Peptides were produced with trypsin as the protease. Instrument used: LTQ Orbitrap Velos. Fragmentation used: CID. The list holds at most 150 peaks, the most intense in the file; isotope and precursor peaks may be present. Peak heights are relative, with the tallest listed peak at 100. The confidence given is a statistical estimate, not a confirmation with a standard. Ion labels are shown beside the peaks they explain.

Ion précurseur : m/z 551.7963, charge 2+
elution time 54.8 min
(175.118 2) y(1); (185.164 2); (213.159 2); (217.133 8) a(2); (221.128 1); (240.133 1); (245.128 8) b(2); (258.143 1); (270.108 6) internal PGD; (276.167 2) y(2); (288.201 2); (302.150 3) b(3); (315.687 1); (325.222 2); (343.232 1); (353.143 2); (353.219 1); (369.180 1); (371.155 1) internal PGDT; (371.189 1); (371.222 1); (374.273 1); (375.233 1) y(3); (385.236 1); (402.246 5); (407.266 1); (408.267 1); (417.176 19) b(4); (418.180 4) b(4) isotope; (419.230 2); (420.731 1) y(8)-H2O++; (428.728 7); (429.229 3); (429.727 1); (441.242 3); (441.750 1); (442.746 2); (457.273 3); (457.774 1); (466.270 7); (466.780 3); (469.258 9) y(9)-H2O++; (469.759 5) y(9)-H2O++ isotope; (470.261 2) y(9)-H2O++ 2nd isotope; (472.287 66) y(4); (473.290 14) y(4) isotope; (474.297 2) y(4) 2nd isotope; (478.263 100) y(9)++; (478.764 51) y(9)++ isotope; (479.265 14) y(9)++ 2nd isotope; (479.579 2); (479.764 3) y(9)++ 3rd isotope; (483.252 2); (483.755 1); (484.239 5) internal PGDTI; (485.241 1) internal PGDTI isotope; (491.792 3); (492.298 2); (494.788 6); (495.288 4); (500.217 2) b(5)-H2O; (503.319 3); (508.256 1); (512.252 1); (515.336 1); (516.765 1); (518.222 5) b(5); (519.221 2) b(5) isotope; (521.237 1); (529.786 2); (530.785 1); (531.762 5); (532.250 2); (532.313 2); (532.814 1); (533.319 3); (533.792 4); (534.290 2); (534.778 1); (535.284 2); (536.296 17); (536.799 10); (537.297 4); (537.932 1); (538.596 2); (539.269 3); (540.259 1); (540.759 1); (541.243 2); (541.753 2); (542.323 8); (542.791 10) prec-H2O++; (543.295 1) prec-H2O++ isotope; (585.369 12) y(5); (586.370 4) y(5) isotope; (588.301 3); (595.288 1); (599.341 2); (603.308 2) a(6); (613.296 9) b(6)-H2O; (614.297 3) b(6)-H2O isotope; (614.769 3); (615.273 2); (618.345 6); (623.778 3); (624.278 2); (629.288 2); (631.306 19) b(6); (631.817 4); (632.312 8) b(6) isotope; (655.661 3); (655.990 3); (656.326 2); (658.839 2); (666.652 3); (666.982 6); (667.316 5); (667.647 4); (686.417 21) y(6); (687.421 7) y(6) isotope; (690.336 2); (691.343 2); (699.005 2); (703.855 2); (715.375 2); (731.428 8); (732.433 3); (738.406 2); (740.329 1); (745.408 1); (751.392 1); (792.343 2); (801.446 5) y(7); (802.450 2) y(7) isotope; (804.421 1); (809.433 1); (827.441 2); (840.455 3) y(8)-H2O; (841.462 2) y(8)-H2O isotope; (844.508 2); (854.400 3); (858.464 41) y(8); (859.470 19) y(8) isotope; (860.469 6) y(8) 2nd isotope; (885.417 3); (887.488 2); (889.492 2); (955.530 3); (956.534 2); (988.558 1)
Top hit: FPGDTIPVTR
Assignment confidence: 0.99
Also possible: nothing close
PTMs: none
Monoisotopic mass: 1101.5819 Da
Precursor error: -3.5 ppm
Matched intensity: 65%
Bond coverage: 9 of 9
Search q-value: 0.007
Measured neutral mass: 1101.578 Da
Cleavage: one end was not made by the enzyme